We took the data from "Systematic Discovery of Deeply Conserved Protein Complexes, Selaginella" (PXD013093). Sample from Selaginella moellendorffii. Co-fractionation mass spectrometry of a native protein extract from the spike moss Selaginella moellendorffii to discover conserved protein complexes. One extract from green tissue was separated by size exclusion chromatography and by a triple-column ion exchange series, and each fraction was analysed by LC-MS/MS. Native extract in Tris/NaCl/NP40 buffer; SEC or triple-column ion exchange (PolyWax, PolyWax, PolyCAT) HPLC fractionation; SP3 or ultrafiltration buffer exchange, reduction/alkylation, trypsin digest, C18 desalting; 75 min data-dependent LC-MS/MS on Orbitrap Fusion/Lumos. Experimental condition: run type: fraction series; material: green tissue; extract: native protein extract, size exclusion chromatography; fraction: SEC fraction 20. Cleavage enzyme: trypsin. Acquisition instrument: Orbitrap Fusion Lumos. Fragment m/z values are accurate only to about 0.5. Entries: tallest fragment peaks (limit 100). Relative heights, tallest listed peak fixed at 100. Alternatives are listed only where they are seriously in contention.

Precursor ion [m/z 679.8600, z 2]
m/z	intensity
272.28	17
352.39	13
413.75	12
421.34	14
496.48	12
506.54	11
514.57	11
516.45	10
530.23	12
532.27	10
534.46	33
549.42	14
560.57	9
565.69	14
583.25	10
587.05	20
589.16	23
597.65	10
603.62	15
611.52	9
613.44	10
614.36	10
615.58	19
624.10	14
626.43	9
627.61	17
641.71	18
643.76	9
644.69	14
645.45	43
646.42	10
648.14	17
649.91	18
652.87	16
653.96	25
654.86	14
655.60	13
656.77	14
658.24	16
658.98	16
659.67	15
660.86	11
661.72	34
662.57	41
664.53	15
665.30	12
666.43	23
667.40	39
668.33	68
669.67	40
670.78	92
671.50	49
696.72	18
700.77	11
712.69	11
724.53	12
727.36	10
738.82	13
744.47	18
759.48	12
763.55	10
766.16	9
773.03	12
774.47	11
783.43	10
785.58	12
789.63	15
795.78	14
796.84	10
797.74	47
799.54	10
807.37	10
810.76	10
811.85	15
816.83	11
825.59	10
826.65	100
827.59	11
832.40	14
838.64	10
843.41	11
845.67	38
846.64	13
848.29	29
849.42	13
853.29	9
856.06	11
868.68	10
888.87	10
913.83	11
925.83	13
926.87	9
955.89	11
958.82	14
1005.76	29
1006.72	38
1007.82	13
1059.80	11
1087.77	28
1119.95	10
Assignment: SVLTLTVEEDPR
Match confidence: 99%
Other possibilities: nothing close
Monoisotopic mass: 1357.7089 Da
Share of listed intensity explained: 18%
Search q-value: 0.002
Observed mass: 1357.705 Da
Order not shown by the fragments: S1-L3, T4-L5, E9-D10, P11-R12
Labelled peaks: 272.28 y2 or a3; 496.48 b5-H2O; 514.57 b5; 516.45 y4; 615.58 b6; 645.45 y5; 646.42 y5 M+1; 670.78 p-H2O²⁺; 744.47 y6; 845.67 y7; 846.64 y7 M+1; 1059.80 y9; 1087.77 b10